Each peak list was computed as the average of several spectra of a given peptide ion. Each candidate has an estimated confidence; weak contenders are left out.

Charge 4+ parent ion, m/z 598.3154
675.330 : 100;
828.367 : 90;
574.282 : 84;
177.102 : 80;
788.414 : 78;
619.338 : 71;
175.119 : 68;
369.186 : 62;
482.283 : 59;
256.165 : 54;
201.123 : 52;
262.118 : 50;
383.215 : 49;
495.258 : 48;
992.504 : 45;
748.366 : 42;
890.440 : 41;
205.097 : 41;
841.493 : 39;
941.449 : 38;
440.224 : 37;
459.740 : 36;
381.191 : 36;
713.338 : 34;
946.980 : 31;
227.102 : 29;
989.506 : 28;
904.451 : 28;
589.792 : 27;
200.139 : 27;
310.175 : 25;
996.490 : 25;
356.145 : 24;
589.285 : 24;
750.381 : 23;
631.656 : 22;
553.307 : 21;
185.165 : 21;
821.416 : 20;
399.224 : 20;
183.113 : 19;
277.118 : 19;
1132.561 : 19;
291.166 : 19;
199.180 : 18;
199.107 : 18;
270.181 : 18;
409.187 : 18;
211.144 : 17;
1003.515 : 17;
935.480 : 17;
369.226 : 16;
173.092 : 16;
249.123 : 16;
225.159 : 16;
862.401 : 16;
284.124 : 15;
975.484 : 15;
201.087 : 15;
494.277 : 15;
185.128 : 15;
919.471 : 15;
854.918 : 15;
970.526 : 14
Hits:
1) LGVEVIAVDRYADAPAMHVAHR [99%]
Modified residues: none; Theoretical neutral mass: 2389.2325 Da; Cleavages seen: 13 of 21; Stretches of unproven order: L1-V3, V8-D13, A20-H21
What each peak is:
675.330 : 100 ?;
828.367 : 90 ?;
574.282 : 84 ?;
177.102 : 80 ?;
788.414 : 78 ?;
619.338 : 71 y5;
175.119 : 68 y1;
369.186 : 62 ?;
482.283 : 59 y4;
256.165 : 54 ?;
201.123 : 52 ?;
262.118 : 50 ?;
383.215 : 49 y3;
495.258 : 48 y9^2;
992.504 : 45 ?;
748.366 : 42 ?;
890.440 : 41 y16^2;
205.097 : 41 ?;
841.493 : 39 ?;
941.449 : 38 ?;
440.224 : 37 ?;
459.740 : 36 y8^2;
381.191 : 36 ?;
713.338 : 34 ?;
946.980 : 31 y17^2;
227.102 : 29 ?;
989.506 : 28 y9;
904.451 : 28 ?;
589.792 : 27 ?;
200.139 : 27 ?;
310.175 : 25 y5^2;
996.490 : 25 ?;
356.145 : 24 ?;
589.285 : 24 ?;
750.381 : 23 y6;
631.656 : 22 y17^3;
553.307 : 21 ?;
185.165 : 21 ?;
821.416 : 20 y7;
399.224 : 20 b4;
183.113 : 19 ?;
277.118 : 19 ?;
1132.561 : 19 ?;
291.166 : 19 ?;
199.180 : 18 ?;
199.107 : 18 ?;
270.181 : 18 b3;
409.187 : 18 ?;
211.144 : 17 ?;
1003.515 : 17 ?;
935.480 : 17 ?;
369.226 : 16 ?;
173.092 : 16 ?;
249.123 : 16 ?;
225.159 : 16 ?;
862.401 : 16 ?;
284.124 : 15 DAP internal;
975.484 : 15 ?;
201.087 : 15 ?;
494.277 : 15 ?;
185.128 : 15 ?;
919.471 : 15 ?;
854.918 : 15 y15^2;
970.526 : 14 ?

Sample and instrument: Sample organism: Escherichia coli. MS2 fragmentation method: HCD.